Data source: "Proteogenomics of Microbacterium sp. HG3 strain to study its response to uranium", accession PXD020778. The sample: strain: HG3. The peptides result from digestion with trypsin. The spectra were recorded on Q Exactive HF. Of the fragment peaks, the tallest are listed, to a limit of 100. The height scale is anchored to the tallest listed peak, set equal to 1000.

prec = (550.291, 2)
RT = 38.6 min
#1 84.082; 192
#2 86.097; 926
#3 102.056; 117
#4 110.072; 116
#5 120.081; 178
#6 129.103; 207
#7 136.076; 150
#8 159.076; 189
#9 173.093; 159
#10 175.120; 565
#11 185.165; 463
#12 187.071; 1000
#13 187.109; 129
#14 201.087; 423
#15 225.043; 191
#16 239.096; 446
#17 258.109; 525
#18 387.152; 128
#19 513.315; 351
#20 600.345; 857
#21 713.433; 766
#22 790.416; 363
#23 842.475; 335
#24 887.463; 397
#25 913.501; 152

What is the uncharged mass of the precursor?
1098.567 Da = 2 × (m/z − 1.00728).

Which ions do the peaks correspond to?
175.120: y1 +R | 513.315: y5 | 600.345: y6 +S | 713.433: y7 +L | 842.475: y8 +E | 187.071: b2 +DA | 258.109: b3 +A | 387.152: b4 +E | 159.076: a2 | 173.093: int. AE-28 | 201.087: int. AE | 86.097: immonium L/I | 102.056: immonium E

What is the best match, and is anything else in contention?
1) DAAELSGPALR	very strong

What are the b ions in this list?
b2, b3 and b4.